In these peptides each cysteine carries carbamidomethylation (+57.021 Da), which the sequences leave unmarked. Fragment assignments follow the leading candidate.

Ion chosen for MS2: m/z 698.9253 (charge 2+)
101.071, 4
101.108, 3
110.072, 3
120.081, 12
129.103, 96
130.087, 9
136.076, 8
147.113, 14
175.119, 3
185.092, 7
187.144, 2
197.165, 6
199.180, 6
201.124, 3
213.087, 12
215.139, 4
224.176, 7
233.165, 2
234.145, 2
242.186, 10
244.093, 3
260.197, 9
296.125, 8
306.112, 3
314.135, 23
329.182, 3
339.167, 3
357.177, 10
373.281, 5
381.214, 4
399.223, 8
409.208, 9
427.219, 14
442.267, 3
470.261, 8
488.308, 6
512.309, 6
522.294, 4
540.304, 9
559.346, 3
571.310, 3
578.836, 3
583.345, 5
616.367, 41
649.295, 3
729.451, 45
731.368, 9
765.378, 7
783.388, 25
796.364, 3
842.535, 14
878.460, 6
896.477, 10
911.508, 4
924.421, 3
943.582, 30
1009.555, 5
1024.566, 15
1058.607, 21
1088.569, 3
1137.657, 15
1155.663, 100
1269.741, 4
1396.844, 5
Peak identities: 1155.663 is y11 | 129.103 is y1-H2O | 729.451 is y7 | 616.367 is y6 | 943.582 is y9 | 314.135 is int PDT | 1058.607 is y10 | 1024.566 is b10 | 1137.657 is b11 | 147.113 is y1 | 427.219 is int LPDT | 842.535 is y8 | 213.087 is int PD | 357.177 is int LGAD | 242.186 is b2 | 260.197 is y2 | 130.087 is y1-NH3 | 540.304 is int PDTIL | 296.125 is int PDT-H2O | 185.092 is int PD-CO | 224.176 is b2-H2O | 488.308 is y4 | 1396.844 is precursor | 373.281 is y3 | 215.139 is int TI | 101.108 is a1 | 244.093 is int GAD | 559.346 is y5 | 187.144 is int TI-CO
Peptide: KLPDTILGADIIK - 99%
Modifications: none; Precursor mass error: +1.7 ppm; Backbone bonds with an ion: 11 of 12; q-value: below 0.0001; Protein match: Pyrrolidone-carboxylate peptidase (pcp, A0A0B7GRI8); Protein positions: 25-37; Order not shown by the fragments: K1-L2
Looks chimeric with: TRDEFFQNTNIGDVVEGR/3 at m/z 699.67, with 175.119 is y1 | 649.295 is b5 | 731.368 is y7 | 796.364 is b6 | 924.421 is b7

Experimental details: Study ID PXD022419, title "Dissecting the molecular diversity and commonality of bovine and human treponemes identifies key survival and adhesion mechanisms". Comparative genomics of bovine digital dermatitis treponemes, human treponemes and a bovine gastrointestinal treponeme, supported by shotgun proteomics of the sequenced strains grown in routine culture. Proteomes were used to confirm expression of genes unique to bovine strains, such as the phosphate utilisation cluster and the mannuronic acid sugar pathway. Protein digestion was performed with trypsin. Acquired on Q Exactive.